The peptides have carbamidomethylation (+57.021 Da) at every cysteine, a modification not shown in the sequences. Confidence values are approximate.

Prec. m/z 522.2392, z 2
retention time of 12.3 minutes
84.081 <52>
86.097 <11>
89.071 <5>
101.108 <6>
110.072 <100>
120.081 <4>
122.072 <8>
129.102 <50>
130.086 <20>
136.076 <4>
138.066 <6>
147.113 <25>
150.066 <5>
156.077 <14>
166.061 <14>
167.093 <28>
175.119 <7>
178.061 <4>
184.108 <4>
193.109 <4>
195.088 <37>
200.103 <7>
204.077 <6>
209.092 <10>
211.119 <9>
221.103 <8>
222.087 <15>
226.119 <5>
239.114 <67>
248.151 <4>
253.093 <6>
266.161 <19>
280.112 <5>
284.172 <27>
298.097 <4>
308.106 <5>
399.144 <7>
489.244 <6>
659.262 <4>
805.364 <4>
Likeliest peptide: THCFVDHK
Chance of being right: 99%
Alternatives: n/a
Formula: C45H66N14O13S; Monoisotopic mass: 1042.4654 Da; Mass error: -1.5 ppm; Bond coverage: 4 of 7; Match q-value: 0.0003; Order not fixed by the main ion series: T1-H2, F4-D6
Explained peaks: 147.11 -> y1 +K | 284.17 -> y2 +H | 805.36 -> y6 | 239.11 -> b2 +TH | 399.14 -> b3 +C | 129.10 -> y1-H2O | 130.09 -> y1-NH3 | 266.16 -> y2-H2O | 221.10 -> b2-H2O | 211.12 -> a2 | 253.09 -> int DH | 280.11 -> int CF-CO | 298.10 -> int HC | 308.11 -> int CF | 84.08 -> imm(K-NH3) | 101.11 -> imm(K) | 110.07 -> imm(H) | 120.08 -> imm(F)

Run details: Enzyme: trypsin. Instrument: Q Exactive (fragmentation by HCD).